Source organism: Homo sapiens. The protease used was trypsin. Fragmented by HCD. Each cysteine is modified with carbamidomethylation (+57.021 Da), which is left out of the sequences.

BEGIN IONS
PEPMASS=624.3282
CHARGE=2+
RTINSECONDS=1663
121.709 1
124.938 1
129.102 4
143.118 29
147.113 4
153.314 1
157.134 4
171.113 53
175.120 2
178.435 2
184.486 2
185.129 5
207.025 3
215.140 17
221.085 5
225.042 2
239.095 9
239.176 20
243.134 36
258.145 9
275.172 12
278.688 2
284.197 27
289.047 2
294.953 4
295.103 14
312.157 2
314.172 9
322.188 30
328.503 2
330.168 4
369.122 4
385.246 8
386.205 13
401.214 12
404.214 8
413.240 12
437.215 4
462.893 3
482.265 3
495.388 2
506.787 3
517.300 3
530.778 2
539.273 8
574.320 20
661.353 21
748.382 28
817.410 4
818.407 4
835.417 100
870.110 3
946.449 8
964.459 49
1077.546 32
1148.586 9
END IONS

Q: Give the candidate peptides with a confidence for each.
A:
1) VALESSSGLEQK	0.99

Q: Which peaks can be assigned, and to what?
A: 129.10: y1-H2O, 143.12: a2, 147.11: y1, 157.13: internal AL-CO, 171.11: b2, 185.13: internal AL, 215.14: internal LE-CO, 243.13: internal LE, 258.15: y2-NH3, 275.17: y2, 284.20: b3, 312.16: internal LES-H2O, 314.17: internal ALE, 330.17: internal LES, 385.25: a4, 386.21: y3-H2O, 404.21: y3, 413.24: b4, 482.27: b5-H2O, 517.30: y4, 539.27: y10++, 574.32: y5, 661.35: y6, 748.38: y7, 817.41: y8-H2O, 835.42: y8, 946.45: y9-H2O, 964.46: y9, 1077.55: y10, 1148.59: y11

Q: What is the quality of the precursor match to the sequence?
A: The calculated m/z is 624.3275, so the error is +1.1 ppm.

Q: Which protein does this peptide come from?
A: Regulator of G-protein signaling 9 (RGS9, O75916), residues 528 to 539.

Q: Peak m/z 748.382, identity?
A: The annotation at m/z 748.382 is y7, which stands for the last 7 residues (SSGLEQK), charge 1+.

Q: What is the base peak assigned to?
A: That peak, m/z 835.417, is y8: the last 8 residues (SSSGLEQK), charge 1+.